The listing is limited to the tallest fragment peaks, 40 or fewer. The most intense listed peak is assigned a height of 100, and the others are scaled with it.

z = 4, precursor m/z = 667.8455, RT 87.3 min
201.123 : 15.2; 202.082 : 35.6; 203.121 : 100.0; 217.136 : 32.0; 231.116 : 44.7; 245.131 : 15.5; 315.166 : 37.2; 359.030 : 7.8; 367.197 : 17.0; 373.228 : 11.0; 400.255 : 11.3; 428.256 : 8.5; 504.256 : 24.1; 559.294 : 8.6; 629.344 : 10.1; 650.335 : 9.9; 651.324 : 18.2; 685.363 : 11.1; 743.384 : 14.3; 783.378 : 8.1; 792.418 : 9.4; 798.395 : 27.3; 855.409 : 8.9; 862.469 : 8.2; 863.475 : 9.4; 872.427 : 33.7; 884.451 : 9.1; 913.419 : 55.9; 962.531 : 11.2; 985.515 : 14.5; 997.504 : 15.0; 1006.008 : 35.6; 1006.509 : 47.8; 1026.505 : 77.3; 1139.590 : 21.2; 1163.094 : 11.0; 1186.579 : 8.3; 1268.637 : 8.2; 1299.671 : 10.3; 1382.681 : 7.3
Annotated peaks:
ion	m/z
internal IS	201.123
internal SN	202.082
a2	203.121
internal MI-CO	217.136
b2	231.116
internal MI	245.131
internal ISN	315.166
y3	367.197
y4	504.256
internal PFKANA	629.344
y5	651.324
y6	798.395
y7	913.419
y17-NH3^2+	997.504
y17^2+	1006.008
y17^2+ iso1	1006.509
y8	1026.505
y9	1139.590
y20^2+	1163.094
y10	1268.637
y11	1382.681
Rank 1: VMISNLPFKANANEILDFFHGYK 99%
Modified residues: none; Molecular formula: C125H186N30O33S; Calculated mass: 2667.3519 Da; Intensity explained: 75%; Backbone bonds with an ion: 12 of 22; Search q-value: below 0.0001; From protein: RNA-binding protein 12B-B (Rbm12b2, Q66JV4); Location: 760-782; Stretches of unproven order: V1-M2, S4-L6, P7-A12, G21-K23

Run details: Taxon: Mus musculus. Protease used: trypsin. These are HCD spectra acquired on Q Exactive HF-X.